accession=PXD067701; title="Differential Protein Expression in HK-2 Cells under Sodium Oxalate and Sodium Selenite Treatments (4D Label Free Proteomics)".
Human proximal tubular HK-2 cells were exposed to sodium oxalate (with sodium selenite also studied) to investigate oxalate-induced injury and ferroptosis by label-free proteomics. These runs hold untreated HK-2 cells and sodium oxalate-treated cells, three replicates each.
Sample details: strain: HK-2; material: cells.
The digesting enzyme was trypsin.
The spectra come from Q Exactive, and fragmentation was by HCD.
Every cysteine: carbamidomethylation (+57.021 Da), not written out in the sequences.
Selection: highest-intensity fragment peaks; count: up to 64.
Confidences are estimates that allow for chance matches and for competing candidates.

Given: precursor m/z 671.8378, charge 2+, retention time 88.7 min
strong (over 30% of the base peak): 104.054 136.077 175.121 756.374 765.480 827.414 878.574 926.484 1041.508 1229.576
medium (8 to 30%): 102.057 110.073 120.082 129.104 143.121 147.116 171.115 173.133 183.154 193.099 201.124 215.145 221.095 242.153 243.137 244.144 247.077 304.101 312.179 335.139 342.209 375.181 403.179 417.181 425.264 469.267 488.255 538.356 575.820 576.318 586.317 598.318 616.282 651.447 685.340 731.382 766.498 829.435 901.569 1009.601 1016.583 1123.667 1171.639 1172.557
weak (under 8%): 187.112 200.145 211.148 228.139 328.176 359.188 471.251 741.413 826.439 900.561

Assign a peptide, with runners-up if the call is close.
IGMDVAASEFFR 99%

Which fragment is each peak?
m/z 102.057: imm. E
m/z 104.054: imm. M
m/z 120.082: imm. F
m/z 143.121: a2+
m/z 171.115: b2+
m/z 175.121: y1+
m/z 242.153: int VAA
m/z 247.077: int MD
m/z 304.101: int GMD
m/z 417.181: b4+
m/z 469.267: y3+
m/z 685.340: y5+
m/z 756.374: y6+
m/z 827.414: y7+
m/z 926.484: y8+
m/z 1041.508: y9+
m/z 1172.557: y10+
m/z 1229.576: y11+

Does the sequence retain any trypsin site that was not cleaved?
Missed sites: 0.

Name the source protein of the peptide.
Alpha-enolase (ENO1, P06733), residues 242 to 253.